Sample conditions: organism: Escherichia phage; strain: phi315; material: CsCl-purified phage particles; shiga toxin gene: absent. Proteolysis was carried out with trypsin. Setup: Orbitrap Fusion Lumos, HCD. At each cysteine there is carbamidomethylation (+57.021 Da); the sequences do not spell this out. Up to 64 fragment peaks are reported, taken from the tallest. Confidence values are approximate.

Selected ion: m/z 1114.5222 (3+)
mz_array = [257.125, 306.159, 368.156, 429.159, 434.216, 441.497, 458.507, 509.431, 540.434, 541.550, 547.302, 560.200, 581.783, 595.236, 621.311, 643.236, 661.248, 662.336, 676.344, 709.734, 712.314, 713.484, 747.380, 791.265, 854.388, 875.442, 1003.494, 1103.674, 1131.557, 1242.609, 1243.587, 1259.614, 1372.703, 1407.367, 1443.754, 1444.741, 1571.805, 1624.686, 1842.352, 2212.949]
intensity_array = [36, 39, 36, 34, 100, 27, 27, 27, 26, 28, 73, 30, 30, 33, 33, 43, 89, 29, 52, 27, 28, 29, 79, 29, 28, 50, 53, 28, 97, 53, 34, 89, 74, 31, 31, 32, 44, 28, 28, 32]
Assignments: 306.159 y2+ | 434.216 y3+ | 547.302 y4+ | 676.344 y5+ | 747.380 y6+ | 875.442 y7+ | 1003.494 y8+ | 1131.557 y9+ | 1259.614 y10+ | 1372.703 y11+ | 1571.805 y13+ | 429.159 b4+ | 560.200 b5+ | 661.248 b6+ | 621.311 y10-H2O++ | 643.236 b6-H2O+ | 1624.686 b15-H2O+ | 257.125 internal QQ | 712.314 internal PEEQEV
Potential peptides:
#1 SPDEMTPEEQEVAAQQQALQQQQAELQMR [99%]
Mods: none
Calculated monoisotopic mass: 3340.5300 Da
Precursor mass error: +4.4 ppm
Explained intensity: 62%
Bond coverage: 14 of 28
Measured neutral mass: 3340.545 Da
Residues the ladder does not order: S1-E4, P7-Q16, Q17-A18, M28-R29